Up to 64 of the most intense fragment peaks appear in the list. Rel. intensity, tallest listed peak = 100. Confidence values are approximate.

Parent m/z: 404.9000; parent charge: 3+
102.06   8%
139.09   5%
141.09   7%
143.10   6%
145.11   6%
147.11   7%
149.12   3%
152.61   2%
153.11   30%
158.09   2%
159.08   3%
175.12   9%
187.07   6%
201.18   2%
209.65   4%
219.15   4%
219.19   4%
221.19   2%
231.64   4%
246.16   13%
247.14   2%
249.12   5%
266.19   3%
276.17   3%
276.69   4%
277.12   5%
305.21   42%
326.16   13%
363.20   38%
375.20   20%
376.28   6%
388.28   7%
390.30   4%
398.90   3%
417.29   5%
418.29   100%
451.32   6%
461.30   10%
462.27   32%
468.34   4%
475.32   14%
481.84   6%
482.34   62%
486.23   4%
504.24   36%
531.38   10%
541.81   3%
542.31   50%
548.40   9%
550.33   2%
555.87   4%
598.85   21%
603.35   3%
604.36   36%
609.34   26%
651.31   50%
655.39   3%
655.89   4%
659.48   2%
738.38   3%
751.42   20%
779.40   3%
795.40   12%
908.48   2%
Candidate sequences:
1) (+304.21)-LGEFVSTR [99%]
Mods: an iTRAQ 8-plex tag on the N-terminus; Calculated monoisotopic mass: 1211.6817 Da; Error: -2.9 ppm; Explained intensity: 38%; Cleavages seen: 7 of 7; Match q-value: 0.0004; Protein's organism: Phaeodactylum tricornutum; Neutral mass: 1211.678 Da
Interpreted peaks:
- 102.06: imm. E
- 158.09: y1-NH3
- 175.12: y1
- 231.64: y4 2+
- 276.17: y2
- 363.20: y3
- 390.30: a1
- 398.90: p-H2O 3+
- 418.29: b1
- 462.27: y4
- 475.32: b2
- 604.36: b3
- 609.34: y5
- 738.38: y6
- 751.42: b4
- 795.40: y7

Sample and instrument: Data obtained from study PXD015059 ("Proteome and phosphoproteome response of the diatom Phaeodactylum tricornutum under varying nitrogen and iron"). Sample organism: Phaeodactylum tricornutum. Sample details: material: cells. The digest was prepared with trypsin. The instrument in this experiment was LTQ Orbitrap Velos.